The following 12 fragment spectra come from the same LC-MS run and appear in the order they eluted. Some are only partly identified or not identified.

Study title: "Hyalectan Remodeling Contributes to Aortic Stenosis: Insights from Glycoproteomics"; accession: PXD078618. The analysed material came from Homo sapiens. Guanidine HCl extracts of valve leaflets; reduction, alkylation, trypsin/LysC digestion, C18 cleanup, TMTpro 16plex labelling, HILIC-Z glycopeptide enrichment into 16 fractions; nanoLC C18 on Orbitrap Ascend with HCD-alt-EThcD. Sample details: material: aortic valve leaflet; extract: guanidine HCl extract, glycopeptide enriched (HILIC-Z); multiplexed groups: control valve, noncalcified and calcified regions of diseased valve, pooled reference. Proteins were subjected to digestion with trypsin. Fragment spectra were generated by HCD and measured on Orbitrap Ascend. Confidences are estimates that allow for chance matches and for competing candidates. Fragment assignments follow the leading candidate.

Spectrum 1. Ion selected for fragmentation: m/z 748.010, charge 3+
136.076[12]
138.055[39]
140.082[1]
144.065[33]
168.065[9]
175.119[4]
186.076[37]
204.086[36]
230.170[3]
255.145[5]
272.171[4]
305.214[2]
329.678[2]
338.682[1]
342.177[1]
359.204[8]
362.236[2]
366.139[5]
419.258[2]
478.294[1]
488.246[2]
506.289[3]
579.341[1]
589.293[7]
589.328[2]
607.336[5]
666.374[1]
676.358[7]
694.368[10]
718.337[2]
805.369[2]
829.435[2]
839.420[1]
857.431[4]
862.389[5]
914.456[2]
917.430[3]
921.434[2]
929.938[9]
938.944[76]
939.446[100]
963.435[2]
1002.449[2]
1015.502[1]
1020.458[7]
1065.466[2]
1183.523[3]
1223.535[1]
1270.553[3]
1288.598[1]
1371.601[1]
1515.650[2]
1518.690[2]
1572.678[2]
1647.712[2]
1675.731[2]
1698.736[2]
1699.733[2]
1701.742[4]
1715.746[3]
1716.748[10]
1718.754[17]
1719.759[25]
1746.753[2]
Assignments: y1 (175.119) | y2 (272.171) | y3 (359.204) | y4 (488.246) | y5 (589.293) | y6 (718.337) | y7 (805.369) | y8 (862.389) | y9 (963.435) | y10 (1020.458) | y11 (1183.523) | y12 (1270.553) | y13 (1371.601) | y15 (1515.650) | b1 (362.236) | b2 (419.258) | b3 (506.289) | b4 (607.336) | b5 (694.368) | b6 (857.431) | b7 (914.456) | b8 (1015.502) | b11 (1288.598) | b13 (1518.690) | y2-NH3 (255.145) | y3-NH3 (342.177) | y10-H2O (1002.449) | b4-H2O (589.328) | b5-H2O (676.358) | b6-H2O (839.420) | a3 (478.294) | a4 (579.341) | a5 (666.374) | a6 (829.435) | HexNAc fragment oxonium (138.055) | HexNAc fragment oxonium (144.065) | HexNAc-2H2O oxonium (168.065) | HexNAc-H2O oxonium (186.076) | HexNAc oxonium (204.086) | HexHexNAc oxonium (366.139) | Y0^2+ (938.944) | immonium Y (136.076) | tag ion (305.214) | Y0^2+ isotope (939.446)
Possible peptides:
- [TMTpro]-GGSTSYGTGSETESPR plus O-linked sugar of composition HexNAc1Hex1 (+365.132 Da), site not determined (confidence 0.90)

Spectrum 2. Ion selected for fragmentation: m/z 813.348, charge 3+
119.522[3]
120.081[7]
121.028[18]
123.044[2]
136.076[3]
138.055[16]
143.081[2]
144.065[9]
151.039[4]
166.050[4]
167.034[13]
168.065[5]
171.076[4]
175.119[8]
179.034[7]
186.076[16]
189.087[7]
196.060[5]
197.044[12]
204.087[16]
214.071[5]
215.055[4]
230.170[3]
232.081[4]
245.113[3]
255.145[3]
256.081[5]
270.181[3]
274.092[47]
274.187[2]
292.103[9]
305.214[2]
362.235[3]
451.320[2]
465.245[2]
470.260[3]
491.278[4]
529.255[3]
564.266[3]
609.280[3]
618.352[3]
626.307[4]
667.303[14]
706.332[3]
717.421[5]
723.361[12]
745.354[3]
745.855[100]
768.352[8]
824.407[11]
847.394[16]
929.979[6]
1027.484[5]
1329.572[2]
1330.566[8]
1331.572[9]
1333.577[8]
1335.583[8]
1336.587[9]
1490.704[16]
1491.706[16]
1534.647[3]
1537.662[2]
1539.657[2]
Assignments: y1 (175.119) | y4 (529.255) | y5 (626.307) | y6 (723.361) | y7 (824.407) | b3 (667.303) | b4 (768.352) | y2-NH3 (255.145) | y5-NH3 (609.280) | y6-NH3 (706.332) | b5-H2O (847.394) | HexNAc fragment oxonium (138.055) | HexNAc fragment oxonium (144.065) | HexNAc-2H2O oxonium (168.065) | HexNAc-H2O oxonium (186.076) | HexNAc oxonium (204.087) | NeuAc-H2O oxonium (274.092) | NeuAc oxonium (292.103) | Y0^2+ (745.855) | Y0 (1490.704) | tag ion (305.214) | Y0 isotope (1491.706)
Possible peptides:
- [TMTpro]-SC[Carbamidomethyl]DTPPPC[Carbamidomethyl]PR with O-linked sugar of composition HexNAc1Hex1NeuAc2 (+947.323 Da); the site is not settled (confidence 0.90)

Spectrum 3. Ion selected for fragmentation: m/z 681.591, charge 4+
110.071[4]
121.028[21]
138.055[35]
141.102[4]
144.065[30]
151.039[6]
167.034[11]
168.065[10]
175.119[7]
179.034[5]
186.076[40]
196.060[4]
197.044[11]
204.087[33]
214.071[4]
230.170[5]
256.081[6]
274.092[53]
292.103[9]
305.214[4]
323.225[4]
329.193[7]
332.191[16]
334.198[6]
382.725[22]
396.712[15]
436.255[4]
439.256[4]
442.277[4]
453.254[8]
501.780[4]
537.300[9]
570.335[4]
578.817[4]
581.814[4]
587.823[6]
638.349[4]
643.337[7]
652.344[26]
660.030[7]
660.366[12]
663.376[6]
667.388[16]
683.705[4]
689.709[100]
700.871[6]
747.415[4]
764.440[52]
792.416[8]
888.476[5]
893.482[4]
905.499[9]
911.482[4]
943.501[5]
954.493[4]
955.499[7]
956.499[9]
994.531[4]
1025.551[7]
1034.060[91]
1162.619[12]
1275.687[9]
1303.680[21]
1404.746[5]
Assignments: y1 (175.119) | y3 (329.193) | y4 (442.277) | y5 (570.335) | y6 (667.388) | y6^2+ (334.198) | y7 (764.440) | y7^2+ (382.725) | y8 (893.482) | y9 (994.531) | y11 (1162.619) | y11^2+ (581.814) | y13 (1404.746) | b3 (663.376) | b3^2+ (332.191) | b4 (792.416) | b4^2+ (396.712) | b5 (905.499) | b5^2+ (453.254) | b6^2+ (501.780) | b7^2+ (537.300) | b8^2+ (587.823) | b9 (1303.680) | b9^2+ (652.344) | b10^2+ (700.871) | y7-NH3 (747.415) | b5-NH3 (888.476) | b8-H2O^2+ (578.817) | b9-H2O^2+ (643.337) | a9 (1275.687) | HexNAc fragment oxonium (138.055) | HexNAc fragment oxonium (144.065) | HexNAc-2H2O oxonium (168.065) | HexNAc-H2O oxonium (186.076) | HexNAc oxonium (204.087) | NeuAc-H2O oxonium (274.092) | NeuAc oxonium (292.103) | Y0^3+ (689.709) | Y0^2+ (1034.060) | internal PPQL (436.255) | tag ion (305.214)
Possible peptides:
- [TMTpro]-RSDEIPATEPPQLPGR, carrying O-linked sugar of composition HexNAc1Hex1NeuAc1 (+656.228 Da) at an undetermined site (confidence 0.90)

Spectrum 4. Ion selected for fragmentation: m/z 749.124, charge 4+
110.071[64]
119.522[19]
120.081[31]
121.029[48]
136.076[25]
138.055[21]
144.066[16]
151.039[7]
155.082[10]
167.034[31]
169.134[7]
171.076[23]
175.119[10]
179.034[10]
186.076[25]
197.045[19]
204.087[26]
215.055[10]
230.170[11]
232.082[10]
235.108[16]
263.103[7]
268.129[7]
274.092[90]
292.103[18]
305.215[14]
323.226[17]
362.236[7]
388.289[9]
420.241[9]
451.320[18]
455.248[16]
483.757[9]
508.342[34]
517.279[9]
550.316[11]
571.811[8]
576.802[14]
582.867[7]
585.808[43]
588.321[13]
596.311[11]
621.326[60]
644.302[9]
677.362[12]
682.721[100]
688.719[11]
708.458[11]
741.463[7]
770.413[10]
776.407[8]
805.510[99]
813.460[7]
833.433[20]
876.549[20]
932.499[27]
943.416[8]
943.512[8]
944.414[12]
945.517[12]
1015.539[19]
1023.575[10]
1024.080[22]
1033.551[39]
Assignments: y1 (451.320) | y2 (508.342) | y4 (708.458) | y5 (805.510) | y6 (876.549) | b3 (550.316) | b5 (776.407) | b6 (833.433) | b7 (932.499) | b8 (1033.551) | b9^2+ (585.808) | b10^2+ (621.326) | b8-H2O (1015.539) | b9-H2O^2+ (576.802) | HexNAc fragment oxonium (138.055) | HexNAc fragment oxonium (144.066) | HexNAc-H2O oxonium (186.076) | HexNAc oxonium (204.087) | NeuAc-H2O oxonium (274.092) | NeuAc oxonium (292.103) | Y0^3+ (682.721) | Y0^2+ (1023.575) | internal GP (155.082) | immonium H (110.071) | tag ion (305.215) | Y0^2+ isotope (1024.080)
Possible peptides:
- [TMTpro]-STGPEGVTHAPSLGK[TMTpro] with O-linked sugar of composition HexNAc1Hex1NeuAc2 (+947.323 Da) (unlocalised) (confidence 0.90)

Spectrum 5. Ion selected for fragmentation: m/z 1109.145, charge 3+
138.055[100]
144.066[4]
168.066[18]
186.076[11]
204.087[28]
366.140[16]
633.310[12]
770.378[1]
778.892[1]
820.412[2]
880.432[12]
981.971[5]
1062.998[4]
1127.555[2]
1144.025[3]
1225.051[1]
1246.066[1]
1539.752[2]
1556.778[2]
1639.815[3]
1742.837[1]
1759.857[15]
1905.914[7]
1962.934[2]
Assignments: -
Possible peptides: unidentified

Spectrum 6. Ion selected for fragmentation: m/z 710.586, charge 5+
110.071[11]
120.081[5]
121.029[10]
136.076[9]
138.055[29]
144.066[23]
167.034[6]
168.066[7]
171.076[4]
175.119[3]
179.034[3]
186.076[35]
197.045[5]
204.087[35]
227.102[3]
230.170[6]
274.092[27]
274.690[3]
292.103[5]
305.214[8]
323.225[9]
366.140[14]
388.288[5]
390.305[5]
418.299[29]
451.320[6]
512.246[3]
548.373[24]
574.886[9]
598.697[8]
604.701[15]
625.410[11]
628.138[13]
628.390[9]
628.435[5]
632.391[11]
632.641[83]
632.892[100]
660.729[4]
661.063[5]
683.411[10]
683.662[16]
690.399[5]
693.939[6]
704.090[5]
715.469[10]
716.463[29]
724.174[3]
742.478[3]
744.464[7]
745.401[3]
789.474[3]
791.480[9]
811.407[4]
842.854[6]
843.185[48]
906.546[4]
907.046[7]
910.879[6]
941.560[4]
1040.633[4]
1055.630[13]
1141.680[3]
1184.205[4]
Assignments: y1 (451.320) | y2 (548.373) | y2^2+ (274.690) | y4 (716.463) | y5^2+ (574.886) | y6^2+ (625.410) | y7^2+ (693.939) | y8^2+ (744.464) | y11^2+ (907.046) | y14^2+ (1055.630) | y14^3+ (704.090) | b1 (418.299) | b3 (628.435) | b4 (715.469) | b6 (941.560) | b7 (1040.633) | b8 (1141.680) | b10^2+ (690.399) | b11^2+ (906.546) | b11^3+ (604.701) | b13^3+ (660.729) | a1 (390.305) | HexNAc fragment oxonium (138.055) | HexNAc fragment oxonium (144.066) | HexNAc-2H2O oxonium (168.066) | HexNAc-H2O oxonium (186.076) | HexNAc oxonium (204.087) | NeuAc-H2O oxonium (274.092) | NeuAc oxonium (292.103) | HexHexNAc oxonium (366.140) | Y0^4+ (632.641) | Y1^4+ (683.411) | Y0^3+ (843.185) | Y1^3+ (910.879) | internal PE (227.102) | immonium H (110.071) | tag ion (305.214) | Y0^4+ isotope (632.892) | b13^3+ isotope (661.063) | Y1^4+ isotope (683.662)
Possible peptides:
- [TMTpro]-IPLSPEVTHTK[TMTpro]PAPK[TMTpro] with O-linked sugar of composition HexNAc2Hex2NeuAc1 (+1021.360 Da); the site is not settled (confidence 0.90)

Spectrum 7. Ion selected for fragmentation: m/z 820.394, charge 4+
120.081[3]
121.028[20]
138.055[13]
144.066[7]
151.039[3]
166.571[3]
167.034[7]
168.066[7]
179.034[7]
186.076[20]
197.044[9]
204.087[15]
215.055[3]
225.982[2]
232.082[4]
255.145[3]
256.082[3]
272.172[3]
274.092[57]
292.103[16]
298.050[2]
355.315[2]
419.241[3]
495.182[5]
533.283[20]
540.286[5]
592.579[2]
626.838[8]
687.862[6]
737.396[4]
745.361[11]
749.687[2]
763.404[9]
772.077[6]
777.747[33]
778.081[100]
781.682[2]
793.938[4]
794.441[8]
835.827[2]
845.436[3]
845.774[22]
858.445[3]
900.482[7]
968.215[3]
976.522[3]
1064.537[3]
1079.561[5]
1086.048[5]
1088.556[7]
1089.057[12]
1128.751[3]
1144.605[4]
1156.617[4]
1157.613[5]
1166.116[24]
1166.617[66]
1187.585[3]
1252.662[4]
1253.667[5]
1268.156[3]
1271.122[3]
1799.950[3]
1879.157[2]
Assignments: y2 (272.172) | y3 (419.241) | y4 (533.283) | y6 (745.361) | y7 (858.445) | y11 (1252.662) | y11^2+ (626.838) | b7 (1079.561) | b7^2+ (540.286) | b10^2+ (687.862) | b11^2+ (737.396) | b12^2+ (793.938) | y2-NH3 (255.145) | HexNAc fragment oxonium (138.055) | HexNAc fragment oxonium (144.066) | HexNAc-2H2O oxonium (168.066) | HexNAc-H2O oxonium (186.076) | HexNAc oxonium (204.087) | NeuAc-H2O oxonium (274.092) | NeuAc oxonium (292.103) | Y0^3+ (777.747) | Y1^3+ (845.436) | Y0^2+ (1166.116) | immonium F (120.081) | b12^2+ isotope (794.441) | y11 isotope (1253.667)
Possible peptides:
- [TMTpro]-SERDVSTPPTVLPDNFPR plus O-linked sugar of composition HexNAc1Hex1NeuAc2 (+947.323 Da), site not determined (confidence 0.90)

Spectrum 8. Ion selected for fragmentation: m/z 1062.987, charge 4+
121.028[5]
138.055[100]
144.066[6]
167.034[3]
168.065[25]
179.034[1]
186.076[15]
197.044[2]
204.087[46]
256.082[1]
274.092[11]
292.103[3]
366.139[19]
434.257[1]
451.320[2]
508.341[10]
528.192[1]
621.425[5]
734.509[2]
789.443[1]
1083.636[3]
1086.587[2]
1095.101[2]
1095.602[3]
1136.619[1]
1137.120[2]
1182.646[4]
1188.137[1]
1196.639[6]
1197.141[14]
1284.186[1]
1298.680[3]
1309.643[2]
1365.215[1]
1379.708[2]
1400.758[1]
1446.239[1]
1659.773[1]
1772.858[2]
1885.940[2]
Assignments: y1 (451.320) | y2 (508.341) | y3 (621.425) | y4 (734.509) | y7 (1083.636) | y10 (1400.758) | b1 (434.257) | b5 (789.443) | HexNAc fragment oxonium (138.055) | HexNAc fragment oxonium (144.066) | HexNAc-2H2O oxonium (168.065) | HexNAc-H2O oxonium (186.076) | HexNAc oxonium (204.087) | NeuAc-H2O oxonium (274.092) | NeuAc oxonium (292.103) | HexHexNAc oxonium (366.139) | Hex2HexNAc oxonium (528.192) | Y0^2+ (1095.101) | Y1^2+ (1196.639) | Y0^2+ isotope (1095.602) | Y1^2+ isotope (1197.141)
Possible peptides:
- [TMTpro]-EAGNITTDGYEILGK[TMTpro], glycosylated (about 2060 Da of glycan, composition uncertain) (confidence 0.90)

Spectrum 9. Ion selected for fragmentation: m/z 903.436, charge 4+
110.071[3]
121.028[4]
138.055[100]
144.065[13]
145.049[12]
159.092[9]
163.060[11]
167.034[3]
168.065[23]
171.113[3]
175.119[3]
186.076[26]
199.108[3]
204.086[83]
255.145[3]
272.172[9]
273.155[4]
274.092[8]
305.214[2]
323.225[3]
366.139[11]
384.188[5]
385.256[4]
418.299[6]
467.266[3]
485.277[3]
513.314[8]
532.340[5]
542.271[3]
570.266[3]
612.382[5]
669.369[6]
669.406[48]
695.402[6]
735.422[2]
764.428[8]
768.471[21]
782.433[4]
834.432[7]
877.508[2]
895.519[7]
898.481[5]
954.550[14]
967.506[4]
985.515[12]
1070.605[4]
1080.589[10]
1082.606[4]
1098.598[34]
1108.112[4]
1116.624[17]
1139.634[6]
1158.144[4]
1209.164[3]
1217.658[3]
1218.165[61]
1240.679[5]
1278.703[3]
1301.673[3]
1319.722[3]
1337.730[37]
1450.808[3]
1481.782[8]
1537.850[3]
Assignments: y1 (175.119) | y2 (272.172) | y3 (385.256) | y4 (513.314) | y5 (612.382) | y6 (669.406) | y7 (768.471) | y8 (954.550) | y9 (1082.606) | y10 (1139.634) | y11 (1240.679) | y12 (1337.730) | y12^2+ (669.369) | y13 (1450.808) | y14 (1537.850) | b1 (418.299) | b2 (532.340) | b3 (695.402) | b4 (782.433) | b5 (895.519) | b9 (1278.703) | y2-NH3 (255.145) | y12-H2O (1319.722) | b4-H2O (764.428) | b5-H2O (877.508) | HexNAc fragment oxonium (138.055) | HexNAc fragment oxonium (144.065) | HexNAc-2H2O oxonium (168.065) | HexNAc-H2O oxonium (186.076) | HexNAc oxonium (204.086) | HexHexNAc oxonium (366.139) | Y0^2+ (1116.624) | Y1^2+ (1218.165) | internal PT-CO (171.113) | internal PT (199.108) | internal PTGQ (384.188) | internal PTGQW (570.266) | immonium W (159.092) | tag ion (305.214)
Possible peptides:
- [TMTpro]-LNYSLPTGQWVGVQLPR plus an N-glycan near 1378 Da; its composition is open (confidence 0.90)

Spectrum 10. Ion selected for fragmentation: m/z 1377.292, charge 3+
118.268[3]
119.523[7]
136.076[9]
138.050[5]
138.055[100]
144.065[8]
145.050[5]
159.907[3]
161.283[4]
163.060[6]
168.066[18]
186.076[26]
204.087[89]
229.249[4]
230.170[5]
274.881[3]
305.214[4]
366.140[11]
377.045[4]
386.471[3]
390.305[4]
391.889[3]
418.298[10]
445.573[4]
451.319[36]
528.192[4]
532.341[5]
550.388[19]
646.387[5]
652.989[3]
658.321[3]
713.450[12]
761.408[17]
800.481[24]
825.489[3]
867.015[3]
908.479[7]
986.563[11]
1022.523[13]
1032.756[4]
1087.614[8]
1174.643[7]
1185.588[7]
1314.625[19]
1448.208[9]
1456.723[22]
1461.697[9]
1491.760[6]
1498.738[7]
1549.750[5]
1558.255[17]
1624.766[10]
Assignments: y1 (451.319) | y2 (550.388) | y3 (713.450) | y4 (800.481) | y5 (986.563) | y6 (1087.614) | y7 (1174.643) | b1 (418.298) | b2 (532.341) | b3 (646.387) | b4 (761.408) | b5 (908.479) | b6 (1022.523) | b7 (1185.588) | b8 (1314.625) | b9 (1461.697) | b10 (1624.766) | a1 (390.305) | HexNAc fragment oxonium (138.055) | HexNAc fragment oxonium (144.065) | HexNAc-2H2O oxonium (168.066) | HexNAc-H2O oxonium (186.076) | HexNAc oxonium (204.087) | HexHexNAc oxonium (366.140) | Hex2HexNAc oxonium (528.192) | Y0^2+ (1456.723) | Y1^2+ (1558.255) | immonium Y (136.076) | tag ion (305.214)
Possible peptides:
- [TMTpro]-INNDFNYEFYN[Glycan:HexNAc2Hex5]STWSYVK[TMTpro] at M+1 (confidence 0.90)
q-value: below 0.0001

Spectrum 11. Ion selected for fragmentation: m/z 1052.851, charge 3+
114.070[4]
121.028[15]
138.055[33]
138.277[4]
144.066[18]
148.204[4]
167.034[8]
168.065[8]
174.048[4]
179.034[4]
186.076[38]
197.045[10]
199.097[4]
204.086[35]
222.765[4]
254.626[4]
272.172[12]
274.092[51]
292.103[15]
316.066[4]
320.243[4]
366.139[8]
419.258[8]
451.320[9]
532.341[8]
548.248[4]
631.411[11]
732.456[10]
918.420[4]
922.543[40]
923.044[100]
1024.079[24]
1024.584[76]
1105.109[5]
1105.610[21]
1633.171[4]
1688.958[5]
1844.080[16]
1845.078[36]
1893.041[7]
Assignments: -
Possible peptides: unassigned

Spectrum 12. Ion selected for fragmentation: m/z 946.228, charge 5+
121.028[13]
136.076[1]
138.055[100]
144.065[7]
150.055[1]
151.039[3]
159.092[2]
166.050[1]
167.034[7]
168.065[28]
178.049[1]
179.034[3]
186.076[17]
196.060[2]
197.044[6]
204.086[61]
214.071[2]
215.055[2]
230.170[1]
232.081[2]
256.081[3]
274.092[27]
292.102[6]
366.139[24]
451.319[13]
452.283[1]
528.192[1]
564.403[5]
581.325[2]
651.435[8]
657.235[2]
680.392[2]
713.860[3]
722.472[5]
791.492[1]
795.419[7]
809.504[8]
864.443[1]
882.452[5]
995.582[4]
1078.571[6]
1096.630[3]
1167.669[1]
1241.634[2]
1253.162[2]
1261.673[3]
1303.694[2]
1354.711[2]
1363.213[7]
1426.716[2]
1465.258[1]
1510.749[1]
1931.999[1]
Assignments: y1 (451.319) | y2 (564.403) | y3 (651.435) | y4 (722.472) | y5 (809.504) | y6 (995.582) | y7 (1096.630) | y8 (1167.669) | b1 (452.283) | b2 (581.325) | b3 (680.392) | b4 (795.419) | b5 (882.452) | b7 (1078.571) | b8 (1241.634) | b10 (1426.716) | y5-H2O (791.492) | b5-H2O (864.443) | b11-NH3 (1510.749) | HexNAc fragment oxonium (138.055) | HexNAc fragment oxonium (144.065) | HexNAc-2H2O oxonium (168.065) | HexNAc-H2O oxonium (186.076) | HexNAc oxonium (204.086) | NeuAc-H2O oxonium (274.092) | NeuAc oxonium (292.102) | HexHexNAc oxonium (366.139) | Hex2HexNAc oxonium (528.192) | HexHexNAcNeuAc oxonium (657.235) | Y0^2+ (1261.673) | Y1^2+ (1363.213) | immonium Y (136.076) | immonium W (159.092)
Possible peptides:
- [TMTpro]-FEVDSPVYN[Glycan:HexNAc4Hex5NeuAc2]ATWSASLK[TMTpro] (confidence 0.90)
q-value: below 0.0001